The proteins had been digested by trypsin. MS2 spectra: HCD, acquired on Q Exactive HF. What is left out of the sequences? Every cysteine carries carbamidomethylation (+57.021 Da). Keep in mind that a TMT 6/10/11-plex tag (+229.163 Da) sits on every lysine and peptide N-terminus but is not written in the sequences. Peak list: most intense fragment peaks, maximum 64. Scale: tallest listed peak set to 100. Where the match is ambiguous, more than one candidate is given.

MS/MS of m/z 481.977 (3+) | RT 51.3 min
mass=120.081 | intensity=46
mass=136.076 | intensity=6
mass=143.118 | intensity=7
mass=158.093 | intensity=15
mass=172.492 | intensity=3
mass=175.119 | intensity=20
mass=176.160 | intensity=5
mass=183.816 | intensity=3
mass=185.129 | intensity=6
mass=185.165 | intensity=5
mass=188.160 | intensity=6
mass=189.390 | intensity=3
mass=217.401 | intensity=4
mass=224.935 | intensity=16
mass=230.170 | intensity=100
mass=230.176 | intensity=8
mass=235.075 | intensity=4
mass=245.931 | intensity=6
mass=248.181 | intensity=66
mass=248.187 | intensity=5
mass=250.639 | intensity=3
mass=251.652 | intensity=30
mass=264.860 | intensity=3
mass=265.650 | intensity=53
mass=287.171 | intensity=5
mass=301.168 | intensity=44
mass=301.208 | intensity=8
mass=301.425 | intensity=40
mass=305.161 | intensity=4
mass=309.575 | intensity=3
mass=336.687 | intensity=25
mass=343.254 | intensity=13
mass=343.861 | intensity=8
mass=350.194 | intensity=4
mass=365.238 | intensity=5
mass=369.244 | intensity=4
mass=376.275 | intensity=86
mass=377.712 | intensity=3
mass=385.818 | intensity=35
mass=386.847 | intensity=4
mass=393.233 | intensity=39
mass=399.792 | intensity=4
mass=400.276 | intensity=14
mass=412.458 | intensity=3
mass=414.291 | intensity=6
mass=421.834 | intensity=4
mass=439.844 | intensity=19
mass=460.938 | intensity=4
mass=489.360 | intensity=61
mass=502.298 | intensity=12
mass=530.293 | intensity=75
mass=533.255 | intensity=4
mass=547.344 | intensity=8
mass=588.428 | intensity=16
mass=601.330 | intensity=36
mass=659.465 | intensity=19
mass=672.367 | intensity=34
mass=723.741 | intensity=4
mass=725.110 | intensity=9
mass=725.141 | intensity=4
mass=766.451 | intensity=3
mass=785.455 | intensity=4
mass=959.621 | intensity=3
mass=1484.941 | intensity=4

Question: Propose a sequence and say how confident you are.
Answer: YHAALAVIK
Est. probability: 0.99
Other possibilities: none in contention

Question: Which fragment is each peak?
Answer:
230.17	intact tag
376.28	y1
530.29	b2
489.36	y2
265.65	b2++
301.17	b3++
393.23	b1
601.33	b3
672.37	b4
336.69	b4++
659.47	y4
588.43	y3
502.30	a2
136.08	imm. Y
185.13	internal AL
365.24	a1
785.46	b5

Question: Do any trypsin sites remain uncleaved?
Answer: No, none.

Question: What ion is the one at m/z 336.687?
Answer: m/z 336.687 corresponds to b4++, i.e. the first 4 residues (YHAA), charge 2+.

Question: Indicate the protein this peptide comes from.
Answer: Peroxisomal membrane protein 4 (Pxmp4, Q9JJW0), residues 23 to 31.